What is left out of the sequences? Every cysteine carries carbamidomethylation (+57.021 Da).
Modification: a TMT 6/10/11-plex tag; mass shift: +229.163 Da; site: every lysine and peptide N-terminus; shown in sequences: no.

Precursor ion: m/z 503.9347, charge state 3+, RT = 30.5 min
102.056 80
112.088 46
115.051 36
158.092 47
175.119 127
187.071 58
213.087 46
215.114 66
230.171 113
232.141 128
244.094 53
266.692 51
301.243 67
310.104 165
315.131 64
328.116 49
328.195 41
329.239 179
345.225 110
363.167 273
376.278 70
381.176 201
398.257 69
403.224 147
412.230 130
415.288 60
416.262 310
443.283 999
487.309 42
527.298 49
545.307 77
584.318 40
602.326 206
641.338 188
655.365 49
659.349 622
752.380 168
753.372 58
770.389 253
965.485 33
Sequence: VNPDD(-h2o)VGGEALGR (0.80)
Fragment matches:
m/z 102.06: immonium E
m/z 112.09: immonium R-NH3
m/z 115.05: internal-GG
m/z 158.09: y1-NH3
m/z 175.12: y1
m/z 187.07: internal-GE
m/z 213.09: internal-PD
m/z 215.11: y2-NH3
m/z 230.17: whole tag
m/z 232.14: y2
m/z 244.09: internal-GGE
m/z 301.24: a1
m/z 310.10: internal-PDD(-h2o)
m/z 315.13: internal-GGEA
m/z 328.20: y3-NH3
m/z 329.24: b1
m/z 345.23: y3
m/z 415.29: a2
m/z 416.26: y4
m/z 443.28: b2
m/z 527.30: y5-H2O
m/z 545.31: y5
m/z 584.32: y6-H2O
m/z 602.33: y6
m/z 641.34: y7-H2O
m/z 655.37: b4
m/z 659.35: y7
m/z 752.38: b5
m/z 965.49: b8

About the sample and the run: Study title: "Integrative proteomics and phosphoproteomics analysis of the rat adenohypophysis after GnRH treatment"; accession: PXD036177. The sample was obtained from Rattus norvegicus. Conditions of this sample: material: adenohypophysis; multiplexed conditions: negative control and GnRH (gonadorelin) treated. Protease for the digest: trypsin. Fragmentation was carried out by HCD, with Q Exactive HF as the instrument.